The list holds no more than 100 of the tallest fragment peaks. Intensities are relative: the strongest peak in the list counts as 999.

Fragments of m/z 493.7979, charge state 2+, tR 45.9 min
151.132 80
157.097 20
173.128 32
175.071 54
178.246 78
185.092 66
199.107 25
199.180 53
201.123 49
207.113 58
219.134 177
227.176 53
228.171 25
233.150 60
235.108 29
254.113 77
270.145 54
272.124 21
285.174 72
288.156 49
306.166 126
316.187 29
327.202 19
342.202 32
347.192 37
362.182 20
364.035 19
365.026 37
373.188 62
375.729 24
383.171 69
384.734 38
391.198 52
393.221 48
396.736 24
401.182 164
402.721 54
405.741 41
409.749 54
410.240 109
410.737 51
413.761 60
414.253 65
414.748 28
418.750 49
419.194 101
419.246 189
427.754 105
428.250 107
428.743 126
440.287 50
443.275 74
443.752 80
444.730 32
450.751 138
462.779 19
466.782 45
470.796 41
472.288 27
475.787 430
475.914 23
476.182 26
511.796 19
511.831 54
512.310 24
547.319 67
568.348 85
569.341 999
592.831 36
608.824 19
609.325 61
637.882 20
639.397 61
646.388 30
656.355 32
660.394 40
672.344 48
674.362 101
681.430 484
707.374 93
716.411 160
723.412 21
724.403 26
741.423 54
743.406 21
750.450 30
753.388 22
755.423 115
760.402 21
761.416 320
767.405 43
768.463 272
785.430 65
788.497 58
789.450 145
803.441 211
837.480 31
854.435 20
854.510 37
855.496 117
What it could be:
* TPKIGAISSL (prob. 99%)
Formula: C44H79N11O14
Bonds covered: 8 of 9
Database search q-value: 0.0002
Measured neutral mass: 985.581 Da
Order taken from the database: G5-A6
Peak assignments: 199.107 -> b2, 201.123 -> y2-H2O, 219.134 -> y2, 288.156 -> y3-H2O, 306.166 -> y3, 327.202 -> b3, 375.729 -> b8-H2O 2+, 384.734 -> b8 2+, 419.246 -> y4, 428.250 -> b9 2+, 440.287 -> b4, 443.275 -> y9 2+, 568.348 -> b6, 660.394 -> y7, 681.430 -> b7, 750.450 -> b8-H2O, 768.463 -> b8, 788.497 -> y8, 837.480 -> b9-H2O, 855.496 -> b9
Another precursor seems to contribute: SPSFPRPSL (2+, m/z 494.27): 185.092 -> b2, 272.124 -> b3, 316.187 -> y3, 419.194 -> b4, 472.288 -> y4, 569.341 -> y5, 672.344 -> b6, 716.411 -> y6, 803.441 -> y7

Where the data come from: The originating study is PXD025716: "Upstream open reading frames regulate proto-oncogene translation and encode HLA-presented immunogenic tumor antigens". Source species: Homo sapiens. Protease: none. Fragmented using CID.